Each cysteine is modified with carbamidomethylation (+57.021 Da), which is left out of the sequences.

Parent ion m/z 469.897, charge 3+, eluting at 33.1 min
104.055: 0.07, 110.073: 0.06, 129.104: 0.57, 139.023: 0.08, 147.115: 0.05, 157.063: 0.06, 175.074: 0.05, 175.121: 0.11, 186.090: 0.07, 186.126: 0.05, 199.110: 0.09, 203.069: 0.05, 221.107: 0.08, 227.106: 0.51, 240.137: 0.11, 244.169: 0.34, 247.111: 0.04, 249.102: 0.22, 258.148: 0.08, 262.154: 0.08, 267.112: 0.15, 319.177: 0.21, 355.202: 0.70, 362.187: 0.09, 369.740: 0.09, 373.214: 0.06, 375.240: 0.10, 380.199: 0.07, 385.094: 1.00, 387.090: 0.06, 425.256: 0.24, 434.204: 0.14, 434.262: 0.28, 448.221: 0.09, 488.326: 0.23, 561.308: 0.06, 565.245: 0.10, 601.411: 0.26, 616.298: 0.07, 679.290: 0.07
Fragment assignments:
y1 +R 175.121
y2 +S 262.154
y3 +G 319.177
y4 +D 434.204
y5 +M 565.245
y6 +N 679.290
b2 +SD 203.069
b6 616.298
a2 175.074
imm M 104.055
Peptide: SDGKVEINMDGSR
Certainty: very likely, 90%
Competing matches: none
Calculated monoisotopic mass: 1406.6460 Da | Share of listed intensity explained: 14% | Protein match: ABC-F family ATP-binding cassette domain-containing protein (RAK27_17765, A0AAW9KBI4) | Precursor neutral mass: 1406.669 Da | Order not fixed by the main ion series: S1-D2, G3-E6

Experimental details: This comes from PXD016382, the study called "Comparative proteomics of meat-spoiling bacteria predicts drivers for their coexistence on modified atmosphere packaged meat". The sample: material: bacterial cells; medium: meat simulation medium; time: exponential growth phase. Protein cleavage by trypsin. Spectra from Q Exactive HF-X, fragmentation method HCD.